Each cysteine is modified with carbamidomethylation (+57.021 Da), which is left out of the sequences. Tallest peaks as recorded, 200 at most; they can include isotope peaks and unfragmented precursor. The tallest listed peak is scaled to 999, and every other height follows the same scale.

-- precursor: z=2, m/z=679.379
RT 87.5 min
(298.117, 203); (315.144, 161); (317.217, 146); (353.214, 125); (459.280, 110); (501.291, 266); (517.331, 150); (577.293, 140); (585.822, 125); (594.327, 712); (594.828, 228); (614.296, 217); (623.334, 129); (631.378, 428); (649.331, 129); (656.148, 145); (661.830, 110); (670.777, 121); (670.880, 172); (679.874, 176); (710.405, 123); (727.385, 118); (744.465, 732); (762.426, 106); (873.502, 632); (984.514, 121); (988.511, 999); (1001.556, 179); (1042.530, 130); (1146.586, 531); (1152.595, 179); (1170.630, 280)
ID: GIWQELGGSILGK (confidence 99%)
Molecular formula: C62H100N16O18
Calculated monoisotopic mass: 1356.7402 Da
Explained intensity: 54%
Bond coverage: 7 of 12
Precursor neutral mass: 1356.743 Da
Residues whose order the peaks leave open: G1-I2, S9-I10, L11-K13
Peak annotations:
315.14	internal WQ
317.22	y3
501.29	y10++
517.33	y5
585.82	y11-NH3++
594.33	y11++
594.83	y11++ isotope
614.30	b5
631.38	y7
727.39	b6
744.47	y8
873.50	y9
1001.56	y10
1170.63	y11-NH3

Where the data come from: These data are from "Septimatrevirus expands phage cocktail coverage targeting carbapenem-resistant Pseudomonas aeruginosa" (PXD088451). Septimatrevirus and Pbunavirus phages were isolated and characterized for host range against carbapenem-resistant Pseudomonas aeruginosa, cytotoxicity and cocktail stability. Proteomics was used to characterize a purified phage preparation (virion proteins); a single run is deposited. Proteolytic enzyme: trypsin. The mass spectrometer was timsTOF HT.